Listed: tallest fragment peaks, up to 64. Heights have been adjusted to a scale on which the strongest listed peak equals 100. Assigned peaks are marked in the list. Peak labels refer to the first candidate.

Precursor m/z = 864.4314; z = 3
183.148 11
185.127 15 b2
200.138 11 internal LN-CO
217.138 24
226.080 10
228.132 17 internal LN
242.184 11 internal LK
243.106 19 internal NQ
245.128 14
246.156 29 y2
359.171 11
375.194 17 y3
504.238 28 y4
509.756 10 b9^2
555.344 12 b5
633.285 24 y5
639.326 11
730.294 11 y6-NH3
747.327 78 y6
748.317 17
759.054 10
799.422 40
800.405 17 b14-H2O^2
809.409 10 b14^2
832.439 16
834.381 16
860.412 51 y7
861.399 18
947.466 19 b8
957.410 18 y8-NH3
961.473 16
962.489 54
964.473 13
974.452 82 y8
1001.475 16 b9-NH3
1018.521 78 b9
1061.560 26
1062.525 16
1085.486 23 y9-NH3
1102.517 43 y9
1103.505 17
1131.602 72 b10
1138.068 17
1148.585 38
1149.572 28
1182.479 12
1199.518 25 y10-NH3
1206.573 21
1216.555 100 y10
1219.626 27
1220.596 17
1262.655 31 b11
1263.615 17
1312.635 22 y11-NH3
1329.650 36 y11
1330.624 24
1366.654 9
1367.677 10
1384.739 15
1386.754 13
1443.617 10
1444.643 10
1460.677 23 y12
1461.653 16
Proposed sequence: ALLKEYN[Deamidated]NAIMLNQNLNEEEAR
Probability correct: 60%
Could also be: ALLKEYNN[Deamidated]AIMLNQNLNEEEAR [35%]
The site of the modification is ambiguous.

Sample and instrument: Sample: Maribacter sp. MAR_2009_72. Conditions of this sample: strain: MAR_2009_72 (DSM 29384); material: cells; medium: HaHa_100V with 0.3 g/L casamino acids; treatment: galactose; dose: 2 g/L; time: harvest at OD600 0.25. Protease used: trypsin. The instrument was Q Exactive HF, and the fragmentation method was HCD.